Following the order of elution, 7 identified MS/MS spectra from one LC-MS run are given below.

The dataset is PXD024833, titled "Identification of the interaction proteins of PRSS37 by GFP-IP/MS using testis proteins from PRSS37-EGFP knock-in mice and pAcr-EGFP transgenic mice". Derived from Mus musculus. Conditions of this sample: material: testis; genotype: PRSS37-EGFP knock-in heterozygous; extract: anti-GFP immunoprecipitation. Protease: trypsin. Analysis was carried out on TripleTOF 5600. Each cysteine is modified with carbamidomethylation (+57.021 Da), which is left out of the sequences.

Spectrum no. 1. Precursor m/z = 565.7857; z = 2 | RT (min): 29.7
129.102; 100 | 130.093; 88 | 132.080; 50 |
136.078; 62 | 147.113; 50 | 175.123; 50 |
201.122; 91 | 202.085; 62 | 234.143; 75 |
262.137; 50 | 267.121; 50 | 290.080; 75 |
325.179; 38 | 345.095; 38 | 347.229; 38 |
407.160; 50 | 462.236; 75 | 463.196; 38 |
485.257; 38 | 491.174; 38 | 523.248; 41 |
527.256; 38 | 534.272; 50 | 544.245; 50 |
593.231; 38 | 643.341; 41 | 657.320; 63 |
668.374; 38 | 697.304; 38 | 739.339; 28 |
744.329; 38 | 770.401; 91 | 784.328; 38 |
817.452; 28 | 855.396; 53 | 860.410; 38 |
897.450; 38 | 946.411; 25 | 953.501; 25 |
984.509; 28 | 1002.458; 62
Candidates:
* KFCNSFLSK, 0.90
Error: -1.9 ppm
Residues whose order the peaks leave open: C3-F6
Peaks accounted for:
y1 +K	147.113
y2 +S	234.143
y3 +L	347.229
y7	855.396
y8 +F	1002.458
b6	784.328
y1-H2O	129.102

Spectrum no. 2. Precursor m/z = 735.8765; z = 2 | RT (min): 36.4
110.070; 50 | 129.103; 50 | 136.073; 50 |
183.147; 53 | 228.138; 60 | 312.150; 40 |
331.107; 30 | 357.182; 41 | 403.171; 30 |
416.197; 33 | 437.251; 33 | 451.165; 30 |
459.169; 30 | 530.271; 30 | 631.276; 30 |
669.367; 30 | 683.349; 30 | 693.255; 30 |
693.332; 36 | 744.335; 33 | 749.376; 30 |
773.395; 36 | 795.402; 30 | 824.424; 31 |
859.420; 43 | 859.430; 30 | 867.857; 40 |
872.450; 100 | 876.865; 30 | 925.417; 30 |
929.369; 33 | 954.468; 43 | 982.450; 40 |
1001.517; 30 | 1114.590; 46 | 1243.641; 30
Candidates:
* LNELEVENQNLR, 0.90
Error: -6.1 ppm
Residues whose order the peaks leave open: L1-N2, E7-R12
Peaks accounted for:
y6	773.395
y7 +V	872.450
y8 +E	1001.517
y9 +L	1114.590
y10 +E	1243.641
b2 +LN	228.138
b3 +E	357.182

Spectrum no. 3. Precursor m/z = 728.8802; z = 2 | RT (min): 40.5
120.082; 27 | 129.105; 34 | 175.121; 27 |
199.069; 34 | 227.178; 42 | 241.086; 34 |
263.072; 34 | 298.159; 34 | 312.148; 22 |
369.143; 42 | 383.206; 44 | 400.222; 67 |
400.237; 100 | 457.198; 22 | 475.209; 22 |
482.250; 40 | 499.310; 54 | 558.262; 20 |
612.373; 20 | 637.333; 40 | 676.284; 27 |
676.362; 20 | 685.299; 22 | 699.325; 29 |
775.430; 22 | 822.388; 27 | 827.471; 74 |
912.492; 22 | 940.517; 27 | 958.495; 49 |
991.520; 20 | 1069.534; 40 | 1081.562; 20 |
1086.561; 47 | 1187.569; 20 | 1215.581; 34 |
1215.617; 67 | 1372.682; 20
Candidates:
* LQEQMSQLVPGAR, 0.99
Error: -3.1 ppm
Residues whose order the peaks leave open: L1-Q2, Q4-M5, S6-Q7, L8-V9, P10-A12
Peaks accounted for:
y1 +R	175.121
y4 +PGA	400.237
y6 +LV	612.373
y8 +SQ	827.471
y10 +QM	1086.561
y11 +E	1215.617
y4-NH3	383.206
y9-H2O	940.517
y10-NH3	1069.534
b6-H2O	699.325

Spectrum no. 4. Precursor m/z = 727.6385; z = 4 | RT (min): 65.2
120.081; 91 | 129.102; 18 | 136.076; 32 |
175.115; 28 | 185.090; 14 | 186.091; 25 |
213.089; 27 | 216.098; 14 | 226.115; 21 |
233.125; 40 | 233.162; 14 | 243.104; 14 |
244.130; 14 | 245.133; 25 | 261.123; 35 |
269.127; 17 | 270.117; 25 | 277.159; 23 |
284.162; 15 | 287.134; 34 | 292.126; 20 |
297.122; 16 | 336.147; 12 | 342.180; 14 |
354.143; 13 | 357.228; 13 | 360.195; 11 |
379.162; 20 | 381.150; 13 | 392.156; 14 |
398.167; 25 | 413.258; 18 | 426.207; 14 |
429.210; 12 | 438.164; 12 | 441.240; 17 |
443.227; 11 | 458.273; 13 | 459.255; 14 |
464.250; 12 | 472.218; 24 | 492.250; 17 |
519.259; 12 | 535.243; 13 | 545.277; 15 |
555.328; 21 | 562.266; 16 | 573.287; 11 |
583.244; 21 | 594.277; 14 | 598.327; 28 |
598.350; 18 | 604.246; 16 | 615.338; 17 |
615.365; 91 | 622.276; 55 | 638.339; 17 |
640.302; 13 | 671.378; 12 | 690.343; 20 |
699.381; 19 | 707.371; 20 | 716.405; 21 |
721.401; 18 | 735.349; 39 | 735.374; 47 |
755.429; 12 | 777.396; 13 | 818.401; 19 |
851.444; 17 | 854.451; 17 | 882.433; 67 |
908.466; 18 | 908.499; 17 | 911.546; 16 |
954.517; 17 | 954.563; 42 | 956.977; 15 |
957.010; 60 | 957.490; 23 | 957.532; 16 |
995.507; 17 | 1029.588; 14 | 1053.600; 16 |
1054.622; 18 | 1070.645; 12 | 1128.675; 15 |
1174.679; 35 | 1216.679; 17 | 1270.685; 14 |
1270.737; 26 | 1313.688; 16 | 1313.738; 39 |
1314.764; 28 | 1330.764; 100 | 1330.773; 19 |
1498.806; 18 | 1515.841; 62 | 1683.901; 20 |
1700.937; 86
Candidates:
* DKSGAYLFLPDGQGQPYVSLRPPFVR, 0.90
Error: +5.8 ppm
Residues whose order the peaks leave open: D1-K2, S3-Y6, G12-Q13, G14-Q15, P16-Y17, V18-R21, P22-R26
Peaks accounted for:
y5	615.365
y9	1070.645
y11 +PY	1330.764
y13 +GQ	1515.841
y15 +GQ	1700.937
y16 2+ +D	908.466
y17 2+ +P	957.010
y17 3+	638.339
b2 +DK	244.130
b6	622.276
b7 +L	735.374
b8 +F	882.433
b9 +L	995.507
y5-NH3	598.327
y8-NH3	954.563
y9-NH3	1053.600
y10-NH3	1216.679
y11-NH3	1313.738
y12-NH3 2+	721.401
y13-NH3	1498.806
y15-NH3	1683.901
b2-H2O	226.115
a7	707.371
int(PD-CO)	185.090
int(PD)	213.089
int(SGA)	216.098
int(PY)	261.123
int(GAY)	292.126
int(PPF)	342.180
int(SGAY)	379.162
int(PDGQ)	398.167
int(PDGQGQ)	583.244
int(PYVSLR)	716.405
imm F	120.081
imm Y	136.076

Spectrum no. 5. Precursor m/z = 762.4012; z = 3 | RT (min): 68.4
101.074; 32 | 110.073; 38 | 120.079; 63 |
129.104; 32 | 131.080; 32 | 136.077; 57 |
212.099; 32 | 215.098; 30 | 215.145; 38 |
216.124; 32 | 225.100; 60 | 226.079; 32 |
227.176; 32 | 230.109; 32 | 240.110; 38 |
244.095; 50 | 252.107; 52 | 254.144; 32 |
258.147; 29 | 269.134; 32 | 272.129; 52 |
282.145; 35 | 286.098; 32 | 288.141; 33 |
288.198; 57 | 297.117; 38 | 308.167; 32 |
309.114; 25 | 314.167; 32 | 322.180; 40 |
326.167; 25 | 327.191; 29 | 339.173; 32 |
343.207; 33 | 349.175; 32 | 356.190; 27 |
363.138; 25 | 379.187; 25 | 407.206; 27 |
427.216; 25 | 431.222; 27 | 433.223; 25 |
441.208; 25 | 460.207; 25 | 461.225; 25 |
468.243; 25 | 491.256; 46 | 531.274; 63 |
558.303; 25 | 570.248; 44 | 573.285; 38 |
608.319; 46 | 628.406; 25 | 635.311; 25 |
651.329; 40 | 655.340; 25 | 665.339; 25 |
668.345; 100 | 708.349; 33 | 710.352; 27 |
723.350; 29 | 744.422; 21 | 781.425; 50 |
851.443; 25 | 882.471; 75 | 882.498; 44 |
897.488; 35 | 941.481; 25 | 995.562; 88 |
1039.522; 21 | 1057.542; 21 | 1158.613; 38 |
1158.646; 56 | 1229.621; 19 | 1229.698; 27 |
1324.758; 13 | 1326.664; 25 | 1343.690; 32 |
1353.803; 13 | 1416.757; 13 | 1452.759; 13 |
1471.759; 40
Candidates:
* GTGTAEALLQNAYLTIHNELR, 0.90
Error: +0.3 ppm
Residues whose order the peaks leave open: G1-L9, N11-A12, N18-E19, L20-R21
Peaks accounted for:
y2 +LR	288.198
y4 +NE	531.274
y5 +H	668.345
y6 +I	781.425
y7 +T	882.471
y8 +L	995.562
y9 +Y	1158.613
y11 +NA	1343.690
y12 +Q	1471.759
y5-NH3	651.329
y5-NH3 2+	326.167
y7-NH3 2+	433.223
y11-NH3	1326.664
b7-H2O	570.248
b11-NH3	1039.522
a2	131.080
int(GTA-H2O)	212.099
int(GTA)	230.109
int(EAL)	314.167
int(LQN)	356.190
imm H	110.073
imm Y	136.077

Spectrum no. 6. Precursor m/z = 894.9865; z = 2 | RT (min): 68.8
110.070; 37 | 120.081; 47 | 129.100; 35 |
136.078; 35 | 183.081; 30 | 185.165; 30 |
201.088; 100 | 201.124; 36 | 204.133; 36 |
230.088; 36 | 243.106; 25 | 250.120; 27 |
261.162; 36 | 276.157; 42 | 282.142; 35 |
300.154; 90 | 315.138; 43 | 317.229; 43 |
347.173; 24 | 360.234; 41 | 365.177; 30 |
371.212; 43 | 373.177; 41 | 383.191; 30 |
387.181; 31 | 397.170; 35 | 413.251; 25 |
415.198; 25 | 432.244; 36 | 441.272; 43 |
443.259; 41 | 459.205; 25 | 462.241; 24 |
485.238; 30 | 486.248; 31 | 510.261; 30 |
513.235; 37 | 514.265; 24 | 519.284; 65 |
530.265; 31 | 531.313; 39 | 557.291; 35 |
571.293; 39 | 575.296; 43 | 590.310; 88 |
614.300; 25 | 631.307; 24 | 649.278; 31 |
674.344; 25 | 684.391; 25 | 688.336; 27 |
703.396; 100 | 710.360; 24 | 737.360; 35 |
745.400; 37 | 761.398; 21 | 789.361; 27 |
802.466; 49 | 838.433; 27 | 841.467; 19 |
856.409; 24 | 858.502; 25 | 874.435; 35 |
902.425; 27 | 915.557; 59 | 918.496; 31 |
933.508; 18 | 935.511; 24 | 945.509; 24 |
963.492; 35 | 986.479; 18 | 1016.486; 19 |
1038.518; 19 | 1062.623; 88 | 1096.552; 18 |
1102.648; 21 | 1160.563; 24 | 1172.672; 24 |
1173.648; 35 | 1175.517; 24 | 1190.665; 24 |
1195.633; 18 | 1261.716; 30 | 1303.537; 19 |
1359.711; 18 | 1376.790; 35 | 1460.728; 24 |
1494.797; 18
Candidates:
* EAVLDAQFLVLASDLGK, 0.99
Error: -4.7 ppm
Residues whose order the peaks leave open: E1-A2, L4-D5, D14-L15, G16-K17
Peaks accounted for:
y2 +GK	204.133
y4 +DL	432.244
y5 +S	519.284
y6 +A	590.310
y7 +L	703.396
y8 +V	802.466
y9 +L	915.557
y10 +F	1062.623
y11 +Q	1190.665
y12 +A	1261.716
b2 +EA	201.088
b3 +V	300.154
b8	874.435
y11-H2O	1172.672
y11-NH3	1173.648
y13-NH3	1359.711
b3-H2O	282.142
b5-H2O	510.261
b8-H2O	856.409
int(AQF)	347.173
imm F	120.081

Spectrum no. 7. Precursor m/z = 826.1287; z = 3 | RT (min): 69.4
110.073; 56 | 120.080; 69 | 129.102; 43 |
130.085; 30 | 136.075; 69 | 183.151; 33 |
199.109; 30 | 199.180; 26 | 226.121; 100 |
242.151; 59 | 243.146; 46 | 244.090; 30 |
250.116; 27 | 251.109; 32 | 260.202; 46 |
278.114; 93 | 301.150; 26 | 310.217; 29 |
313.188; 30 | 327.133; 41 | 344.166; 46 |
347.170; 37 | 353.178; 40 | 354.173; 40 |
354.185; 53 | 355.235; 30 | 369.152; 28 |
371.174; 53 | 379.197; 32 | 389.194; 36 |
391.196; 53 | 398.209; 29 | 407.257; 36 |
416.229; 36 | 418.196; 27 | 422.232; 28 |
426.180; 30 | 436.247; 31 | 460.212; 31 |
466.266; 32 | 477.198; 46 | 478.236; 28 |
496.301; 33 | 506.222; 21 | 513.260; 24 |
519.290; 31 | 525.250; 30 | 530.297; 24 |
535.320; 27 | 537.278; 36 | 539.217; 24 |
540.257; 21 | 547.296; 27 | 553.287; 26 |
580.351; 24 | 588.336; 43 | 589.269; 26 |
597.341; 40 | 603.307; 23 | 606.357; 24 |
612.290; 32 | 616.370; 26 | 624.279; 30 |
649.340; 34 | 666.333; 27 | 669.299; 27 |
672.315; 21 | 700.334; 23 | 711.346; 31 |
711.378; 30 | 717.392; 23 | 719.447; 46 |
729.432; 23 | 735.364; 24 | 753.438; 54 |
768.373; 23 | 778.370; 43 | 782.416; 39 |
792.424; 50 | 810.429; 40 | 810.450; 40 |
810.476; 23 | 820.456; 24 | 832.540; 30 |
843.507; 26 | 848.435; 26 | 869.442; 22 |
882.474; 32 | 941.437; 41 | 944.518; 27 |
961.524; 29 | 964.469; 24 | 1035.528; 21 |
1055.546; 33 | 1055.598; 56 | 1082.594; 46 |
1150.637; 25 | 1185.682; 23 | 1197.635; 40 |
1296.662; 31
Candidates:
* LKNYISEIQDSPQQLLQAFLK, 0.90
Error: +10.9 ppm
Residues whose order the peaks leave open: L1-Y4, I5-E7, Q9-S11, P12-Q14, Q17-A18, L20-K21
Peaks accounted for:
y2 +LK	260.202
y3 +F	407.257
y5 +QA	606.357
y6 +L	719.447
y7 +L	832.540
y10 +PQQ	1185.682
b4	519.290
b7 +ISE	848.435
b8 +I	961.524
b18 2+	1035.528
y1-H2O	129.102
y1-NH3	130.085
b8-NH3	944.518
precursor-NH3 3+	820.456
imm F	120.080
imm Y	136.075